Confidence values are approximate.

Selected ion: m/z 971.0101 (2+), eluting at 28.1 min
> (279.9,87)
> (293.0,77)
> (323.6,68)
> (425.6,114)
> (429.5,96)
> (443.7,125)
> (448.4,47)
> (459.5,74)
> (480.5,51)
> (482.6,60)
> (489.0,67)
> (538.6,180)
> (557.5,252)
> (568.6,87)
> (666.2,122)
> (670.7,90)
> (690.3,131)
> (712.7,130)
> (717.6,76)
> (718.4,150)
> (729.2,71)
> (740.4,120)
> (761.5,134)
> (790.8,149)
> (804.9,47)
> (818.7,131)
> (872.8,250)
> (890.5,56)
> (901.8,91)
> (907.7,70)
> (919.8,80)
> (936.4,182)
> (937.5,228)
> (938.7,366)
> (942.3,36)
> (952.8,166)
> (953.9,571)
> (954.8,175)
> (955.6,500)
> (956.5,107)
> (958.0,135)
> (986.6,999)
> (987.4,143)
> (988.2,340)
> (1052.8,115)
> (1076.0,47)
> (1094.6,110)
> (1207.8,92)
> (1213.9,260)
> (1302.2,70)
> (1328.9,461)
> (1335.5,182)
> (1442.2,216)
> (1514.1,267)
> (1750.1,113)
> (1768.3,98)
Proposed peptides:
  GGGGTVALDNLPATLTAEGAR (good, 90%)
PTMs: none
Calculated monoisotopic mass: 1939.9963 Da
Error: +4.8 ppm
Explained intensity: 47%
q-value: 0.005
Protein match: Htaa domain-containing protein (SLIV_26365, A0ABM5R6R1)
Measured neutral mass: 1940.006 Da
Order not fixed by the main ion series: G1-V6, N10-L11, L15-R21
Interpreted peaks: 429.5 [b6], 482.6 [b7-H2O], 712.7 [y14-H2O 2+], 717.6 [y7], 818.7 [y8], 872.8 [y9-NH3], 937.5 [b11-H2O], 938.7 [b11-NH3], 955.6 [b11], 956.5 [b11 13C], 986.6 [y10], 987.4 [y10 13C], 1052.8 [b12], 1207.8 [b14-NH3], 1213.9 [y12], 1328.9 [y13], 1442.2 [y14], 1750.1 [b20-NH3]

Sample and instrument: Sample organism: Streptomyces lividans TK24. The sample: strain: TK24; material: culture supernatant (secretome); medium: minimal medium; time: late-log exponential phase; method: in-solution digestion. Enzyme: trypsin. Note that fragmentation was by CID. Fragments were measured at unit resolution, so match them within 0.5 m/z.